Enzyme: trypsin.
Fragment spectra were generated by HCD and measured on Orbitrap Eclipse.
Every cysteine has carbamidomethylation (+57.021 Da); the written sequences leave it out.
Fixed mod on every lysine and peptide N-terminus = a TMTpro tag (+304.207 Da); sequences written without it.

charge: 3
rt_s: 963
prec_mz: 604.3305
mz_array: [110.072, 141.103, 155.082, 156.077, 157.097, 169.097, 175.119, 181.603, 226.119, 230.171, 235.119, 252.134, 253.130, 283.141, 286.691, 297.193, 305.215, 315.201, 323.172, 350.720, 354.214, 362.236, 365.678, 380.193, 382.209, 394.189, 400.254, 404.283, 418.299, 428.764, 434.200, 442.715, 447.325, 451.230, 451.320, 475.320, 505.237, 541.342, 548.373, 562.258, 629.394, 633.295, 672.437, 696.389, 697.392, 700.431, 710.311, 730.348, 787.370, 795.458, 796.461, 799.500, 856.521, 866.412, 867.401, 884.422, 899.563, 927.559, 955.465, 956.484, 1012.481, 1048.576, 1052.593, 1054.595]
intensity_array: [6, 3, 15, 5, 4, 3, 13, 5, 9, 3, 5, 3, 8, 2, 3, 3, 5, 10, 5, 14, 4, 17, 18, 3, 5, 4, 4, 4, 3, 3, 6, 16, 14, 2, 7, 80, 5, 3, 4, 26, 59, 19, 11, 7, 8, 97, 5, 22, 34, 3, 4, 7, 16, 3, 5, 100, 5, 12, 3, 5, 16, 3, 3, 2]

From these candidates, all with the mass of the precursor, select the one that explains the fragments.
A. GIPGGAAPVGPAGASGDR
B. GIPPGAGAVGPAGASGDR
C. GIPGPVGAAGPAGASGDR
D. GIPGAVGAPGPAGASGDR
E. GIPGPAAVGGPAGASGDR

Candidate D. Count the b and y ions that match: 12 for A, 11 for B, 12 for C, 20 for D and 12 for E.

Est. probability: 99%
Assignments:
* 141.103 = internal AP-CO
* 155.082 = internal PG
* 157.097 = internal VG
* 169.097 = internal AP
* 175.119 = y1
* 226.119 = internal PGA
* 252.134 = internal PGP
* 283.141 = internal GAPG
* 305.215 = whole tag
* 323.172 = internal APGP
* 362.236 = b1
* 365.678 = y8²⁺
* 380.193 = internal PGPAG
* 382.209 = internal PGAVG
* 394.189 = y9²⁺
* 434.200 = y4
* 442.715 = y10²⁺
* 447.325 = a2
* 451.230 = internal PGPAGA
* 475.320 = b2
* 505.237 = y5
* 562.258 = y6
* 629.394 = b4
* 633.295 = y7
* 672.437 = a5
* 700.431 = b5
* 730.348 = y8
* 787.370 = y9
* 799.500 = b6
* 856.521 = b7
* 866.412 = y10-H2O
* 867.401 = y10-NH3
* 884.422 = y10
* 899.563 = a8
* 927.559 = b8
* 955.465 = y11
* 1012.481 = y12